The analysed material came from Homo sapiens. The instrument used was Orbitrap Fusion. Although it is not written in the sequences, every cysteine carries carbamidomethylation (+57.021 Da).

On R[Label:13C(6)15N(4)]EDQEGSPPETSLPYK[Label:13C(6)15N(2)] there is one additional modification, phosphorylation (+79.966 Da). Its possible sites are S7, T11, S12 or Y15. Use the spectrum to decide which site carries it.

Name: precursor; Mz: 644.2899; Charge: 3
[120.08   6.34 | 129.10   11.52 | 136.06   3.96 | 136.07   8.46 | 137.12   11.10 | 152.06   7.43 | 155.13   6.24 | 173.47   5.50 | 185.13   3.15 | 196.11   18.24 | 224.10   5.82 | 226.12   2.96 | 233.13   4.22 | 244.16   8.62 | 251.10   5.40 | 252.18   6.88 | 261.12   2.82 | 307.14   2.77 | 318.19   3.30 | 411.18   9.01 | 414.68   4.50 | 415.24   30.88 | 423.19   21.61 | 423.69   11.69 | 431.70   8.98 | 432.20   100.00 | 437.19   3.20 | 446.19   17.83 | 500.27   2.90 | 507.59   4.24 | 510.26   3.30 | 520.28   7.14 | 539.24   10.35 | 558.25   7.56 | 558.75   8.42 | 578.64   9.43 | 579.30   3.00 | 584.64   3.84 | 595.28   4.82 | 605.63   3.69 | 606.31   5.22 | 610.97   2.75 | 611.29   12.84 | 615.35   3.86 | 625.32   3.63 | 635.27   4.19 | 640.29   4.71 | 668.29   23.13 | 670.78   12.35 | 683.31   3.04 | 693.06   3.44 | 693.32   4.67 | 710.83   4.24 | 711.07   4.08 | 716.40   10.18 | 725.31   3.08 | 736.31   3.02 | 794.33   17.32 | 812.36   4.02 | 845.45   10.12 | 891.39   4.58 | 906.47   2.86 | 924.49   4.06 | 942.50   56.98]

With the modification on S7 there is a fit to y6 at 716.40, y7 at 845.45 and y8 at 942.50; with it on T11 there is not. Compatible with y6 at 716.40, y7 at 845.45 and y8 at 942.50: S7. Not compatible: S12. The observation of y3 at 415.24, y6 at 716.40 and y8 at 942.50 is consistent with S7 and inconsistent with Y15. S7 bears the modification, and the peptide is R[Label:13C(6)15N(4)]EDQEGS[Phospho]PPETSLPYK[Label:13C(6)15N(2)].

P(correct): 99%
Assignments: 942.50 is y8 | 415.24 is y3 | 668.29 is b5 | 446.19 is b8-H3PO4++ | 794.33 is b7-H3PO4 | 137.12 is y1-H2O | 539.24 is b4 | 716.40 is y6 | 845.45 is y7 | 411.18 is b3 | 136.07 is immonium Y | 520.28 is y9++ | 155.13 is y1 | 640.29 is a5 | 891.39 is b8-H3PO4 | 924.49 is y8-H2O | 615.35 is y5 | 625.32 is PPETSL internal | 318.19 is y2 | 725.31 is b6 | 261.12 is b4-H2O++